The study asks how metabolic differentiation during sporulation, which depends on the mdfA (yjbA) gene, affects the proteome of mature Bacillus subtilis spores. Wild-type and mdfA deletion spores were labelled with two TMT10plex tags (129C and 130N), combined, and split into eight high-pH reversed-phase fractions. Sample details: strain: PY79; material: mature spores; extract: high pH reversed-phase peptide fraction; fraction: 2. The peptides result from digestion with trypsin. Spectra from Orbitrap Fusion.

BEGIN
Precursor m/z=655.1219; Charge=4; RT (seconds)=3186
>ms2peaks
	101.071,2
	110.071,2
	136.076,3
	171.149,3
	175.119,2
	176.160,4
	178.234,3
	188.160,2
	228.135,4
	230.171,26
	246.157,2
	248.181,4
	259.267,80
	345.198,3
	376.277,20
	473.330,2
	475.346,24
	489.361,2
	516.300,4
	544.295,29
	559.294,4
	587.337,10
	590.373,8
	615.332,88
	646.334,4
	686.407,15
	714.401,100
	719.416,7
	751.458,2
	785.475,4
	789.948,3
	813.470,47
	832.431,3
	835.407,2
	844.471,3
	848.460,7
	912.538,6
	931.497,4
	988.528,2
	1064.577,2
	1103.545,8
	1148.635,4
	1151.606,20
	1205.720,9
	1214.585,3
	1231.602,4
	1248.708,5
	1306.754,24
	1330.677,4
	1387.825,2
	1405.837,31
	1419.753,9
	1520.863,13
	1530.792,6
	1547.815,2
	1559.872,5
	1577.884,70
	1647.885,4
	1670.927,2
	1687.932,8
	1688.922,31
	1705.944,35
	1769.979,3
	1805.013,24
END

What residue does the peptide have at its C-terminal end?
Lysine (K).

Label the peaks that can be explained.
y1 = 376.277; y2 = 475.346; y3 = 590.373; y4 = 719.416; y5 = 848.460; y6 = 1205.720; y8 = 1405.837; y9 = 1520.863; y10 = 1577.884; y11 = 1705.944; y12 = 1805.013; b4 = 544.295; b5 = 615.332; b6 = 714.401; b7 = 813.470; b8 = 912.538; y8-H2O = 1387.825; y10-H2O = 1559.872; y11-H2O = 1687.932; y11-NH3 = 1688.922; y11-H2O²⁺ = 844.471; a4 = 516.300; a5 = 587.337; a6 = 686.407; a7 = 785.475; VQ internal = 228.135; Q immonium = 101.071; tag ion = 230.171

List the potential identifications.
1. (tmt)-AGGEAVVVQGDVTK(tmt)EEDVK(tmt) - 99%

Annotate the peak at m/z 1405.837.
It is y8 at m/z 1405.837: the last 8 residues (VTKEEDVK), charge 1+.